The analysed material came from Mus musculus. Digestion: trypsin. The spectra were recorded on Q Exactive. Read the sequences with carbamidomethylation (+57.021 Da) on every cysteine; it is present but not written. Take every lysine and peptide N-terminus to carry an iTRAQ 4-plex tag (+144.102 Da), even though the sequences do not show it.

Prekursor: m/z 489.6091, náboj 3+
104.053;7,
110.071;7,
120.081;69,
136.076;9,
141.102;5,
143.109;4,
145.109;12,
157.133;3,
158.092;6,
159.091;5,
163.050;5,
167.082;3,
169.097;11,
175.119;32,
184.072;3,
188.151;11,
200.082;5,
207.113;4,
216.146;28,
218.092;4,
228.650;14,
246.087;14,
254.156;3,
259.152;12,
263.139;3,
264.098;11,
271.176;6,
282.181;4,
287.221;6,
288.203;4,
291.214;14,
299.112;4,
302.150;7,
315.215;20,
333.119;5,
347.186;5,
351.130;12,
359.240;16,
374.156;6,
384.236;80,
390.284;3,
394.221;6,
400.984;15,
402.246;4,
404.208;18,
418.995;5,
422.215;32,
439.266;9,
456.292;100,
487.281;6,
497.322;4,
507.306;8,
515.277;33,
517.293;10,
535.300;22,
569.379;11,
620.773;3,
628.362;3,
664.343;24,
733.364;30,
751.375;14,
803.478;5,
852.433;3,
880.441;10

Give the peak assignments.
  175.119 y1 +R
  288.203 y2 +L
  359.240 y3 +A
  456.292 y4 +P
  228.650 y4++
  569.379 y5 +L
  803.478 y7 +SF
  402.246 y7++
  259.152 b1 +N
  422.215 b2 +Y
  535.300 b3 +I
  664.343 b4 +E
  751.375 b5 +S
  158.092 y1-NH3
  271.176 y2-NH3
  439.266 y4-NH3
  404.208 b2-H2O
  517.293 b3-H2O
  733.364 b5-H2O
  394.221 a2
  507.306 a3
  141.102 int. PA-CO
  169.097 int. PA
  282.181 int. LPA
  120.081 immonium F
  136.076 immonium Y
  145.109 tag ion

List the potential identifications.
{"NYIESFLPALR": "99%"}

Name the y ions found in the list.
y1, y2, y3, y4, y5 and y7.

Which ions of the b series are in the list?
b1, b2, b3, b4 and b5.

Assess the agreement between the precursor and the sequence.
The computed m/z is 489.6090; the error is therefore +0.3 ppm.

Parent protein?
Selenocysteine-specific elongation factor (Eefsec, Q9JHW4), residues 445 to 455.